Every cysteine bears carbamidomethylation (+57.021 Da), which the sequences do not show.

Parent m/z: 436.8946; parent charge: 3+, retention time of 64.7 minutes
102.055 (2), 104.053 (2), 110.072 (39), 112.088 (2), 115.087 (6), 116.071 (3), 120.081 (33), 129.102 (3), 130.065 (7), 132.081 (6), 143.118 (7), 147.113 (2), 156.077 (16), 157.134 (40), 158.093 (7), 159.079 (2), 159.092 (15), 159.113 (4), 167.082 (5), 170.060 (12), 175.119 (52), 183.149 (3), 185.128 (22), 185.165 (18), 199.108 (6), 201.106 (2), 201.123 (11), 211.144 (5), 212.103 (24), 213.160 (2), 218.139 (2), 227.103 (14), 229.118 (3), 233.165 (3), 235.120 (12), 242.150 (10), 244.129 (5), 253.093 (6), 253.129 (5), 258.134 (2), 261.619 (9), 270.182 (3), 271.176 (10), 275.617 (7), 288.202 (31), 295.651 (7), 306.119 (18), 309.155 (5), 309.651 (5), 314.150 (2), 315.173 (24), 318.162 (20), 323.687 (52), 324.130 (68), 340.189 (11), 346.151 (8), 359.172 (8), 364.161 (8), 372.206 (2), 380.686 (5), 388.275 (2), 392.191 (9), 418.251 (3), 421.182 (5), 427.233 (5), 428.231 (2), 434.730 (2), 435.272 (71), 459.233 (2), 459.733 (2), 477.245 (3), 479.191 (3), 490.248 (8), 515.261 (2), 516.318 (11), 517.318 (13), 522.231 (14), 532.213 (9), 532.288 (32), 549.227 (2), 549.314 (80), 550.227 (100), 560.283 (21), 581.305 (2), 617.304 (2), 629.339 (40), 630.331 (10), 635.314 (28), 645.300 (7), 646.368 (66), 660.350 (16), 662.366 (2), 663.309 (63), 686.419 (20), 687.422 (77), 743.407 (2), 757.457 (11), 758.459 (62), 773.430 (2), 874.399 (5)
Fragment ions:
y1+ 175.12
y2+ 288.20
y3+ 435.27
y3++ 218.14
y4+ 549.31
y5+ 646.37
y5++ 323.69
b3+ 324.13
b4+ 421.18
b5+ 550.23
b5++ 275.62
b6+ 663.31
b7++ 380.69
b8+ 874.40
y1-NH3+ 158.09
y2-NH3+ 271.18
y4-NH3+ 532.29
y5-NH3+ 629.34
y5-NH3++ 315.17
b3-H2O+ 306.12
b5-H2O+ 532.21
b6-H2O+ 645.30
a5+ 522.23
a6+ 635.31
internal LP-CO 183.15
internal PE-CO 199.11
internal LP 211.14
internal PN 212.10
internal PE 227.10
internal HP 235.12
internal DH 253.09
internal PEL 340.19
internal HPE-H2O 346.15
internal PNF 359.17
internal HPE 364.16
internal HPEL 477.25
internal DHPE 479.19
imm(E) 102.06
imm(H) 110.07
imm(R-NH3) 112.09
imm(F) 120.08
Assignment: ADHPELPNFIR
Reliability: very high
Also possible: none
Mods: none
Formula: C59H89N17O17
Theoretical neutral mass: 1307.6622 Da
Mass error: -0.2 ppm
Cleavages seen: 8 of 10
Source protein: L,D-transpeptidase (EHO51_07100, A0A3G8M4E2)
Neutral mass: 1307.662 Da
Stretches of unproven order: A1-H3
Likely interfering peptide: VLGLPSMR (2+), giving b2+ 213.16, b3+ 270.18, y4+ 490.25, y6+ 660.35, y7+ 773.43

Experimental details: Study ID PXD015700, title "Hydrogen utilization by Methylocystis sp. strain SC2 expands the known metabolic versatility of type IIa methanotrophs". Taxon: Methylocystis hydrogenophila. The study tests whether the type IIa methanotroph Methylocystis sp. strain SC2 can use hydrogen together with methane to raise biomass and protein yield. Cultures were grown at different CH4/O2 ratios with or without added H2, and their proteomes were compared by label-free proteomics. Sample conditions: strain: SC2; material: cells. The protein sample was treated with trypsin for digestion. The instrument used was Q Exactive.